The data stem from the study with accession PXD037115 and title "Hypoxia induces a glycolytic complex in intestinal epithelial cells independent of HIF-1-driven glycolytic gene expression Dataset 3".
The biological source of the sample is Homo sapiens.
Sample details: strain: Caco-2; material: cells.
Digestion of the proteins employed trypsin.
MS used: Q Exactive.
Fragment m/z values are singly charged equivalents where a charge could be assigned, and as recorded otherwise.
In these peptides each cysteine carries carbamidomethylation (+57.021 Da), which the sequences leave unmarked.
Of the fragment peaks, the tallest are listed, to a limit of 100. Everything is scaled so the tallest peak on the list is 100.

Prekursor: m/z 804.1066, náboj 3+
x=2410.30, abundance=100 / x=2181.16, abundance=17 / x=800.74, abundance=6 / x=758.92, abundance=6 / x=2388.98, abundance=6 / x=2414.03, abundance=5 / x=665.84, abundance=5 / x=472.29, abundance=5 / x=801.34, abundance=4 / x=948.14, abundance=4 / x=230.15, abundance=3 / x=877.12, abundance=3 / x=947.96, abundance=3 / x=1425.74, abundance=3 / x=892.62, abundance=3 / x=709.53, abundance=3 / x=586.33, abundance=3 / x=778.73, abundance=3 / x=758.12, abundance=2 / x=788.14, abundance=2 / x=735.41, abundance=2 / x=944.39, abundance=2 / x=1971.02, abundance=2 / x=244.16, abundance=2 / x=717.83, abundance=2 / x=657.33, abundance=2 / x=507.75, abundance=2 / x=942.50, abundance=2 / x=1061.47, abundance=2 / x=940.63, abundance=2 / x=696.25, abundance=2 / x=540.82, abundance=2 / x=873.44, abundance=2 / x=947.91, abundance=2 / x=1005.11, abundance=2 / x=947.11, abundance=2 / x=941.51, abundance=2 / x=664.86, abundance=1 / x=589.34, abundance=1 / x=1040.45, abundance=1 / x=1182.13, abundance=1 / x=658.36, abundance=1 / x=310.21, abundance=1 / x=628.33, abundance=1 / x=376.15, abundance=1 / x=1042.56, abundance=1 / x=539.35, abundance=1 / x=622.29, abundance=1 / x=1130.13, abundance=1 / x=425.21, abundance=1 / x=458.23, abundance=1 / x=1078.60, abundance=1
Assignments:
mz,ion
472.29,y4
586.33,y5 +N
941.51,y9
665.84,y12^2 +PEY
1971.02,y18
1042.56,y19^2 +I
2181.16,y20 +P
230.15,b2 +TK
539.35,b5 +PIV
540.82,b10^2
589.34,b11^2 +P
735.41,b13^2 +EY
657.33,y12-17^2
2410.30,prec
Proposed peptide: TKPIVKPQTSPEYGQGINPISR (high, 90%)
Molecular formula: C107H176N30O33; Explained intensity: 62%; Bond coverage: 9 of 21; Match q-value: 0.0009; Order not shown by the fragments: T1-K2, K6-S10, E12-Y13, G14-I17, P19-R22